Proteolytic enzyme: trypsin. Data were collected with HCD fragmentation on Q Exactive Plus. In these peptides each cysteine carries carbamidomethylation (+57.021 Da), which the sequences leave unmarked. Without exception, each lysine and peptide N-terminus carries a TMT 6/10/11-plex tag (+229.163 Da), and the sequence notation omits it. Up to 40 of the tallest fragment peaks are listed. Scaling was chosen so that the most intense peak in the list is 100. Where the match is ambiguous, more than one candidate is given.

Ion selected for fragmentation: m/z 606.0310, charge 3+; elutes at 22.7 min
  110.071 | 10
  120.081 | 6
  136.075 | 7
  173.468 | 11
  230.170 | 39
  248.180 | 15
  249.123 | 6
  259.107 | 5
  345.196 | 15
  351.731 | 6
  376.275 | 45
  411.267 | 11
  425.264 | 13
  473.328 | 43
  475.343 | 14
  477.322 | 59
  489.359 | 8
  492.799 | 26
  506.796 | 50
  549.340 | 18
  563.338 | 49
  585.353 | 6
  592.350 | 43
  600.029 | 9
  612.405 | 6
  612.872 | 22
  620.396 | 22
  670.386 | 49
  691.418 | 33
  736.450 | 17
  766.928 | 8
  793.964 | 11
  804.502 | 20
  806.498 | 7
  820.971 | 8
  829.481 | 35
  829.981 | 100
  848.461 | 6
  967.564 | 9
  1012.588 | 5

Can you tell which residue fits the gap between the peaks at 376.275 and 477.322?
For a gap of 101.047, the match is threonine (T), with residue mass 101.048.

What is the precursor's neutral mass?
1815.071 Da, obtained as 3 × (m/z − 1.00728).

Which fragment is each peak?
y1 +K 376.28
y2 +T 477.32
y3 +D 592.35
y4 +V 691.42
y5 +L 804.50
y6 +Y 967.56
y8^2 +KF 736.45
b1 +D 345.20
b2^2 +K 351.73
b3^2 +F 425.26
b4 +Y 1012.59
b4^2 506.80
b5^2 +L 563.34
b6^2 +V 612.87
b7^2 +D 670.39
precursor-H2O^3 600.03
imm. F 120.08
imm. Y 136.08
whole tag 230.17

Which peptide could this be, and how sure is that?
DKFYLVDTK
Estimated probability: 99%
Other contenders: none in contention

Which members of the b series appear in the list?
b1, b2, b3, b4, b5, b6 and b7.

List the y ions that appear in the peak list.
y1, y2, y3, y4, y5, y6 and y8.

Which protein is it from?
Malic enzyme-like protein (CTHT_0062150, G0SE23, Chaetomium thermophilum), residues 604 to 612.

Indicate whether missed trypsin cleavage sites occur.
Count: 1. Location: after K2.